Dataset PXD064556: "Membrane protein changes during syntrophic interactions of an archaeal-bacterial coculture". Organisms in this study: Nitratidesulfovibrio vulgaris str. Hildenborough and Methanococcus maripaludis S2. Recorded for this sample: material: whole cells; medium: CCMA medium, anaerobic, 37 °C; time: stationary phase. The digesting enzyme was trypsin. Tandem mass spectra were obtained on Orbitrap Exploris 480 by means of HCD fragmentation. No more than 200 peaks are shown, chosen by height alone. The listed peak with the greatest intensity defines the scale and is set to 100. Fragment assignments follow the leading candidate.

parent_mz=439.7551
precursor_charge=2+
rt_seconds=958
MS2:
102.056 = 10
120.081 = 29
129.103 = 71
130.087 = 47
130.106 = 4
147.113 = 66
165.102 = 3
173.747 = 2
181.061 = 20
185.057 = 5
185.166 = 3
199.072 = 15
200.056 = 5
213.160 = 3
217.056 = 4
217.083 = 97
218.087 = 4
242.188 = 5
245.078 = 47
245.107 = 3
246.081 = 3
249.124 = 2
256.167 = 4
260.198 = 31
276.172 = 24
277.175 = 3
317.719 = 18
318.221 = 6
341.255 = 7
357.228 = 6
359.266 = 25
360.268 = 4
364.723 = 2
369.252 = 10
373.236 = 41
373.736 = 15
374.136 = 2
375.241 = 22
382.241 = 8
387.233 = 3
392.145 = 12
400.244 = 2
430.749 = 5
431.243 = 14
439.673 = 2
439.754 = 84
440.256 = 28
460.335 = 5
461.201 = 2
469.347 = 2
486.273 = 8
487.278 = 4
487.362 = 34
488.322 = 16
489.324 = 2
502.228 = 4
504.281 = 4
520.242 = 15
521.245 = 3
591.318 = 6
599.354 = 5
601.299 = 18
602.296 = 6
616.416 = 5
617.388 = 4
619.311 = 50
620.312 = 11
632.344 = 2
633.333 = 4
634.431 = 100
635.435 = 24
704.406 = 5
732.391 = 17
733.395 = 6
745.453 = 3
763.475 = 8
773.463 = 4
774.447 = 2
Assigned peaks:
y1 147.113
y2 260.198
y3 359.266
y4 487.362
y5 634.431
y5++ 317.719
y6 763.475
y6++ 382.241
b2 245.078
b3 392.145
b4 520.242
b5 619.311
b6 732.391
y1-H2O 129.103
y1-NH3 130.087
y2-H2O 242.188
y3-H2O 341.255
y6-H2O++ 373.236
b3-H2O 374.136
b4-H2O 502.228
b5-H2O 601.299
a2 217.083
a5 591.318
prec-H2O++ 430.749
prec-NH3++ 431.243
prec++ 439.754
VI-CO internal 185.166
VI internal 213.160
FK internal 276.172
FKV internal 375.241
FKVI internal 488.322
EFKV internal 504.281
imm. E 102.056
imm. F 120.081
y1-H2O M+1 130.106
a2 M+1 218.087
b2 M+1 246.081
FK internal M+1 277.175
y5++ M+1 318.221
y3 M+1 360.268
y6-H2O++ M+1 373.736
prec++ M+1 440.256
FKVI internal M+1 489.324
b4 M+1 521.245
b5 M+1 620.312
y5 M+1 635.435
b6 M+1 733.395
What it could be:
1. DEFKVIK (0.99)
Modifications: none
Monoisotopic mass: 877.4909 Da
Intensity explained: 88%
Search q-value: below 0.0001